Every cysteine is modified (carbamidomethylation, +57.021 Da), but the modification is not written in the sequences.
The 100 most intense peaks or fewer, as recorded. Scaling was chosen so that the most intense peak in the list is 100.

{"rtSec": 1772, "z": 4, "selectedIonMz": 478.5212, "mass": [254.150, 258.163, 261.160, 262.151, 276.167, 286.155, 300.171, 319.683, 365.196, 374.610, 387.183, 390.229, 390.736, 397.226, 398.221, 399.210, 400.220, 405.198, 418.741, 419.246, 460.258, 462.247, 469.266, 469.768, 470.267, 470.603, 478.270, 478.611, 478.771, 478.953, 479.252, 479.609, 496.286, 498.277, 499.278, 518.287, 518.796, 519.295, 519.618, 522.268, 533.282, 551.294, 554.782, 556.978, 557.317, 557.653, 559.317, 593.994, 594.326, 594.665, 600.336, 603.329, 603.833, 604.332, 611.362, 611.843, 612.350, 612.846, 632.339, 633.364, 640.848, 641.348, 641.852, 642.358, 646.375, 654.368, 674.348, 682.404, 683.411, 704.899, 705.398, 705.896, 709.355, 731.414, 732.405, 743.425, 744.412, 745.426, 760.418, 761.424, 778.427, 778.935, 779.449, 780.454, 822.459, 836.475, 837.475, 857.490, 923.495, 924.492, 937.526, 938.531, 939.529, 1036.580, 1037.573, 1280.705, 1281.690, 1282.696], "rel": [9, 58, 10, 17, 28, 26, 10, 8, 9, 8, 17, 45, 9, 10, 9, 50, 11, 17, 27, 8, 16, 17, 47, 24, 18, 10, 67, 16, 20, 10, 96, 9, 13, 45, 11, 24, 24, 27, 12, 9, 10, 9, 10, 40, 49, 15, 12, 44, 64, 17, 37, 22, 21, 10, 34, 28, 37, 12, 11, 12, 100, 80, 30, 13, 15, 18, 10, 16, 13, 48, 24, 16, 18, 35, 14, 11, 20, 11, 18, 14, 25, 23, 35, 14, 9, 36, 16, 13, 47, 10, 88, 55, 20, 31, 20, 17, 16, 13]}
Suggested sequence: LELFKPFIYNKLEEK
Match confidence: very high
Mods: none
Molecular formula: C93H143N19O24
Calculated mass: 1910.0553 Da
Precursor error: +0.2 ppm
Bond coverage: 10 of 14
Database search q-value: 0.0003
Protein match: DNA-directed RNA polymerase subunit beta' (rpoC, Q1D7U2)
Position in protein: 375-389
Observed mass: 1910.056 Da
Annotated peaks:
* 405.198 = y3
* 518.287 = y4
* 646.375 = y5
* 760.418 = y6
* 254.150 = y6³⁺
* 923.495 = y7
* 462.247 = y7²⁺
* 1036.580 = y8
* 518.796 = y8²⁺
* 1280.705 = y10
* 640.848 = y10²⁺
* 704.899 = y11²⁺
* 778.427 = y12²⁺
* 519.295 = y12³⁺
* 556.978 = y13³⁺
* 633.364 = b10²⁺
* 387.183 = y3-H2O
* 632.339 = y10-NH3²⁺
* 857.490 = b7-H2O
* 745.426 = b12-NH3²⁺
* 557.317 = y13³⁺ iso1
* 557.653 = y13³⁺ iso2
* 641.348 = y10²⁺ iso1
* 641.852 = y10²⁺ iso2
* 642.358 = y10²⁺ iso3
* 705.398 = y11²⁺ iso1
* 705.896 = y11²⁺ iso2
* 761.424 = y6 iso1
* 778.935 = y12²⁺ iso1
* 924.492 = y7 iso1

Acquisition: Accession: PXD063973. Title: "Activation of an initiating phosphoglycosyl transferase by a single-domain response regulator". Organism of origin: Myxococcus xanthus DK 1622. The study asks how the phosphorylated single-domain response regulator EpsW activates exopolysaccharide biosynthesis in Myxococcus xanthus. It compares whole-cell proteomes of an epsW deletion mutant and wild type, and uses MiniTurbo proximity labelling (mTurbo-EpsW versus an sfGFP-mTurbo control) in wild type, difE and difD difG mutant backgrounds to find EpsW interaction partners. Conditions of this sample: strain: DK1622 background; material: cells. For digestion, trypsin was used. For these measurements the instrument was Orbitrap Exploris 480 and fragmentation was done by HCD.